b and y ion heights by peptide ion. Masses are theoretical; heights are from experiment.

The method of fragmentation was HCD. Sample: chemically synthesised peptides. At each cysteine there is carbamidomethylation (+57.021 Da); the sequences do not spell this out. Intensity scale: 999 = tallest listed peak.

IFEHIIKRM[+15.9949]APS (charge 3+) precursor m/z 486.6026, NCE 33
106.050	30 [y1];
203.103	360 [y2];
261.160	110 [b2];
274.140	30 [y3];
353.189	10 [y6^2];
409.731	30 [y7^2];
466.273	80 [y8^2];
527.261	170 [b4];
534.803	549 [y9^2];
577.276	90 [y5];
599.324	480 [y10^2];
628.353	40 [b10^2];
640.345	70 [b5];
672.858	999 [y11^2];
705.371	140 [y6];
818.455	220 [y7];
931.539	140 [y8];
1068.598	20 [y9]

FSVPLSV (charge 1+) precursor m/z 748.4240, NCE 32
205.118	150 [y2];
235.108	40 [b2];
318.202	80 [y3];
334.176	20 [b3];
415.255	999 [y4];
431.229	40 [b4];
514.324	50 [y5];
631.345	30 [b6]

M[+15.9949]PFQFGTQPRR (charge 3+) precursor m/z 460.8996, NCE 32
175.119	220 [y1];
214.640	20 [y3^2];
245.095	60 [b2];
278.669	20 [y4^2];
329.193	30 [y5^2];
357.704	320 [y6^2];
392.164	50 [b3];
428.273	90 [y3];
431.238	999 [y7^2];
495.267	929 [y8^2];
520.222	10 [b4];
556.331	20 [y4];
568.802	969 [y9^2];
617.328	639 [y10^2];
657.379	10 [y5];
714.401	40 [y6];
861.469	20 [y7]

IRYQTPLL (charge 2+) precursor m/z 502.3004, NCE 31
132.102	290 [y1];
245.186	60 [y2];
270.192	50 [b2];
281.161	30 [b4^2];
331.685	150 [b5^2];
342.239	190 [y3];
380.211	150 [b6^2];
433.256	30 [b3];
436.753	10 [b7^2];
443.286	30 [y4];
561.314	220 [b4];
662.362	999 [b5];
759.415	10 [b6];
872.499	460 [b7]

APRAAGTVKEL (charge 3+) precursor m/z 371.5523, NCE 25
132.102	130 [y1];
169.097	20 [b2];
198.621	60 [b4^2];
234.140	60 [b5^2];
244.658	50 [y4^2];
261.145	30 [y2];
262.651	30 [b6^2];
295.181	70 [y5^2];
325.198	30 [b3];
389.239	320 [y3];
396.235	130 [b4];
467.272	180 [b5];
472.780	120 [y9^2];
488.308	330 [y4];
491.277	120 [b10^2];
521.306	999 [y10^2];
524.294	270 [b6];
589.356	80 [y5];
625.342	100 [b7];
646.377	140 [y6];
724.410	60 [b8]

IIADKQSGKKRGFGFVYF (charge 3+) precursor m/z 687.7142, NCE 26
166.086	260 [y1];
227.175	130 [b2];
298.213	20 [b3];
329.150	400 [y2];
413.239	20 [b4];
669.393	10 [b6];
715.417	10 [b13^2];
743.928	20 [b14^2];
760.904	20 [y13^2];
817.462	160 [b15^2];
824.952	50 [y14^2];
866.996	999 [b16^2];
882.465	50 [y15^2];
917.984	599 [y16^2];
948.528	410 [b17^2];
974.526	80 [y17^2]

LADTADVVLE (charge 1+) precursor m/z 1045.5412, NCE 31
185.128	90 [b2];
261.145	190 [y2];
300.155	300 [b3];
401.203	310 [b4];
472.240	120 [b5];
587.267	999 [b6];
686.336	969 [b7];
785.404	280 [b8]

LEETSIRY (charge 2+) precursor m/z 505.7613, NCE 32
182.081	679 [y1];
243.134	430 [b2];
338.182	110 [y2];
538.298	150 [y4];
639.346	370 [y5];
768.389	999 [y6];
897.431	549 [y7]

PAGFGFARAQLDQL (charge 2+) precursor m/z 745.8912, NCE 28
169.097	699 [b2];
226.119	485 [b3];
260.160	328 [y2];
373.187	285 [b4];
375.187	300 [y3];
488.271	214 [y4];
502.259	214 [b10^2];
558.801	200 [b11^2];
616.330	956 [y5];
680.344	999 [b13^2];
687.367	442 [y6];
804.415	200 [b8];
875.452	157 [b9];
914.505	300 [y8];
1003.511	314 [b10];
1116.595	428 [b11];
1118.595	599 [y10];
1231.622	428 [b12];
1322.685	557 [y12];
1393.722	328 [y13]

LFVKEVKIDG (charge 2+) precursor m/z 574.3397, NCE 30
191.066	230 [y2];
261.160	999 [b2];
304.150	140 [y3];
360.228	140 [b3];
394.729	160 [y7^2];
422.768	100 [b7^2];
432.245	190 [y4];
444.263	340 [y8^2];
479.310	250 [b8^2];
488.323	30 [b4];
517.798	360 [y9^2];
531.314	150 [y5];
536.824	260 [b9^2];
617.366	120 [b5];
660.356	280 [y6];
716.434	240 [b6];
788.451	480 [y7];
844.529	140 [b7];
887.520	370 [y8];
957.613	40 [b8];
1034.588	60 [y9]

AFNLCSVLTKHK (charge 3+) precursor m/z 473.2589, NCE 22
219.113	130 [b2];
284.172	20 [y2];
333.156	30 [b3];
486.768	100 [y8^2];
513.314	10 [y4];
543.310	150 [y9^2];
600.332	999 [y10^2];
626.398	20 [y5];
673.866	140 [y11^2];
812.499	20 [y7];
972.530	20 [y8]

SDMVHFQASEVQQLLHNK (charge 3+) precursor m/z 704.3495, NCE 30
147.113	140 [y1];
203.066	250 [b2];
261.156	649 [y2];
312.695	20 [y5^2];
334.107	420 [b3];
376.724	30 [y6^2];
398.215	909 [y3];
423.184	120 [b7^2];
433.175	80 [b4];
440.754	140 [y7^2];
458.703	160 [b8^2];
490.288	260 [y8^2];
502.219	90 [b9^2];
511.299	659 [y4];
554.809	50 [y9^2];
566.740	210 [b10^2];
570.234	400 [b5];
598.325	110 [y10^2];
616.274	110 [b11^2];
624.383	639 [y5];
633.844	80 [y11^2];
680.304	110 [b12^2];
697.873	70 [y12^2];
717.302	330 [b6];
744.333	150 [b13^2];
752.441	609 [y6];
771.407	290 [y13^2];
800.875	90 [b14^2];
839.937	819 [y14^2];
845.361	420 [b7];
857.417	20 [b15^2];
880.500	679 [y7];
889.471	150 [y15^2];
916.398	649 [b8];
925.946	80 [b16^2];
954.991	110 [y16^2];
979.568	310 [y8];
982.968	50 [b17^2];
1003.430	280 [b9];
1012.505	20 [y17^2];
1108.611	110 [y9];
1132.473	999 [b10];
1195.643	110 [y10];
1231.541	400 [b11];
1266.680	120 [y11];
1359.600	180 [b12];
1394.739	60 [y12];
1541.807	30 [y13]